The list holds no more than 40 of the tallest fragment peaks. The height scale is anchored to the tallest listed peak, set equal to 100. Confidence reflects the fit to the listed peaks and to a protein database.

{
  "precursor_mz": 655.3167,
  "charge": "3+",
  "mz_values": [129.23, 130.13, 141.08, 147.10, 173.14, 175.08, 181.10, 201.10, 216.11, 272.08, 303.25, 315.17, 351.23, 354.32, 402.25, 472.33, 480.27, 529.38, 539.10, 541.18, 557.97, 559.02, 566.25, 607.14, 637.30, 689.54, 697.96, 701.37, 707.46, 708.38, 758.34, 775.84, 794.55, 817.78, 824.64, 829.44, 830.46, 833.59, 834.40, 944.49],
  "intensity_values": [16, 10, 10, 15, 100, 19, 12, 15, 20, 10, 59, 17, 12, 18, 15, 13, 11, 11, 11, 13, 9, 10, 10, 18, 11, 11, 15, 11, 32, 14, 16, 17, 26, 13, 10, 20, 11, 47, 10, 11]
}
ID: SQQQLHS[+79.9663]PALSPAHSPAK 95% / SQQQLHSPALS[+79.9663]PAHSPAK 5%
These differ only in where the modification sits.
Modified residues: phosphorylation on S7 | Calculated monoisotopic mass: 1962.9313 Da | Error: -1.5 ppm | Bond coverage: 9 of 17
Ion assignments (top candidate): 147.10 is y1+ | 315.17 is y3+ | 402.25 is y4+ | 707.46 is y7+ | 354.32 is y7++ | 794.55 is y8+ | 303.25 is y9+++ | 541.18 is y15+++ | 216.11 is b2+ | 472.33 is b4+ | 201.10 is y2-NH3+ | 697.96 is y14-H3PO4++ | 480.27 is b9-H3PO4++ | 529.38 is b9++ or y11-H2O++ | 708.38 is y7+ 13C

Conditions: Organism(s): Mus musculus. Mass spectrometer used: Orbitrap Fusion Lumos. MS2 resolution: low (0.5 m/z tolerance).